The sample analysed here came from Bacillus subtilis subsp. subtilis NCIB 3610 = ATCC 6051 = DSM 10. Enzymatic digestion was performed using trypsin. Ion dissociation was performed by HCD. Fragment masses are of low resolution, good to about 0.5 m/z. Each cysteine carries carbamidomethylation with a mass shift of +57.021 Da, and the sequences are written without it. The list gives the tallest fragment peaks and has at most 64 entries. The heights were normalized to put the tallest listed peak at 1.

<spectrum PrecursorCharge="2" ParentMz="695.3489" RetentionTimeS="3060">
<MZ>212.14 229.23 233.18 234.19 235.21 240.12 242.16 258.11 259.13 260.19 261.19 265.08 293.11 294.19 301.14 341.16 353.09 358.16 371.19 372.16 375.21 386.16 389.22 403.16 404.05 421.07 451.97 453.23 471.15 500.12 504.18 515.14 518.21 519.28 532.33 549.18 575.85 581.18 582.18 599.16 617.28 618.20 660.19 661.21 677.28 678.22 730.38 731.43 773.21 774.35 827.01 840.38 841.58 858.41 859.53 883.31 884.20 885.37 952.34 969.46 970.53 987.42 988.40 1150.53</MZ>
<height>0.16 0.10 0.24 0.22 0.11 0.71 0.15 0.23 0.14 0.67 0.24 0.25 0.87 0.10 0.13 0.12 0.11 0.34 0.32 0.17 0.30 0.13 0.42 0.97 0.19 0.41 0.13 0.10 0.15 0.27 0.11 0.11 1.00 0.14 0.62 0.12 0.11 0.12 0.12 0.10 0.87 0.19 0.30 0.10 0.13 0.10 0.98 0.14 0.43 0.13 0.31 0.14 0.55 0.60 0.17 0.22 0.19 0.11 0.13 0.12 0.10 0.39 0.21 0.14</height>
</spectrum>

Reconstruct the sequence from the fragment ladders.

The precursor ion (m/z 695.3489, charge 2+) has a neutral mass of 1388.683 Da.

y ladder, starting at 19.018 for water plus a proton, read from the C-terminus:
y2 260.19: +241.17 = a mass that would fit K/Q + L/I
y3 389.22: +129.03 = E
y4 518.21: +128.99 = E
y5 617.28: +99.07 = V
y6 730.38: +113.10 = L/I
y7 858.41: +128.03 = K/Q
y8 987.42: +129.01 = E
y9 1150.53: +163.11 = Y
The last y ion falls 239.16 short of MH+, which corresponds to a stretch of undetermined residues

b series, reading in from the N-terminus, initial value a proton (1.007):
b? 240.12: +239.11 = a stretch of undetermined residues
b? 403.16: +163.04 = Y
b? 532.33: +129.17 = E
b? 660.19: +127.86 = K/Q
b? 773.21: +113.02 = L/I

Putting the steps together: {239.11}YE(K/Q)LVEE{241.17}. This is not a full sequence. Any L could be I.

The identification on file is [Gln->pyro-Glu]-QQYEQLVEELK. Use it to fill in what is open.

[Gln->pyro-Glu]-QQ accounts for the 239.11 gap (calc. 239.091).
LK accounts for the 241.17 gap (calc. 241.179).
Its calculated mass is 1388.682 Da, and the precursor gives 1388.683.

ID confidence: 0.99
Annotated peaks:
a2 212.14
b2 240.12
y2-H2O 242.16
y2 260.19
y3-H2O 371.19
a3 375.21
b3-NH3 386.16
y3 389.22
b3 403.16
b3 M+1 404.05
a4 504.18
b4-NH3 515.14
y4 518.21
y4 M+1 519.28
b4 532.33
y9(2+) 575.85
y5 617.28
y5 M+1 618.20
b5 660.19
b5 M+1 661.21
y6 730.38
y6 M+1 731.43
b6 773.21
b6 M+1 774.35
y7-H2O 840.38
y7 858.41
y7 M+1 859.53
y8-H2O 969.46
y8 987.42
y8 M+1 988.40
y9 1150.53